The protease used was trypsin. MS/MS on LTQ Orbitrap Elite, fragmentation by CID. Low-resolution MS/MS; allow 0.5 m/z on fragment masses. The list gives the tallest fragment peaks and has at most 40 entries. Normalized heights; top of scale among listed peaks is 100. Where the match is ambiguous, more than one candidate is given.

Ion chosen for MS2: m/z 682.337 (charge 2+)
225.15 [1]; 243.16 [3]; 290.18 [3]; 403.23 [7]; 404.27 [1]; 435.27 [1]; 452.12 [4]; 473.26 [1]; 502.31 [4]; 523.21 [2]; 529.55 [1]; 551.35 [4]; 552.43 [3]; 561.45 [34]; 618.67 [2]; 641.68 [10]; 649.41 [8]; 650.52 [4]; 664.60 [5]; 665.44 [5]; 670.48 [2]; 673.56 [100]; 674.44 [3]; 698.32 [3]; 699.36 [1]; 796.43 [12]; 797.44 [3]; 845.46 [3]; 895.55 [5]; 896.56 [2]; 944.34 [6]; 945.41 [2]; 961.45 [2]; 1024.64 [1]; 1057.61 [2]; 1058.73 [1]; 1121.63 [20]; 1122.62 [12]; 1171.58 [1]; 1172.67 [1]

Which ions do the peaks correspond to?
| m/z | ion |
|---|---|
| 290.18 | y2 |
| 403.23 | y3 |
| 502.31 | y4 |
| 649.41 | y5 |
| 796.43 | y6 |
| 895.55 | y7 |
| 1121.63 | y9 |
| 561.45 | y9 2+ |
| 243.16 | b2 |
| 961.45 | b8 |
| 225.15 | b2-H2O |
| 452.12 | b4-NH3 |
| 551.35 | b5-NH3 |
| 698.32 | b6-NH3 |
| 845.46 | b7-NH3 |
| 944.34 | b8-NH3 |
| 1057.61 | b9-NH3 |
| 1171.58 | b10-H2O |
| 673.56 | precursor-H2O 2+ |
| 404.27 | y3 isotope |
| 650.52 | y5 isotope |
| 699.36 | b6-NH3 isotope |
| 797.44 | y6 isotope |
| 896.56 | y7 isotope |
| 945.41 | b8-NH3 isotope |
| 1058.73 | b9-NH3 isotope |
| 1122.62 | y9 isotope |

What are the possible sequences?
QNPEVM[+15.9949]FVIDR
Confidence: 0.99

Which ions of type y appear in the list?
y2, y3, y4, y5, y6, y7 and y9.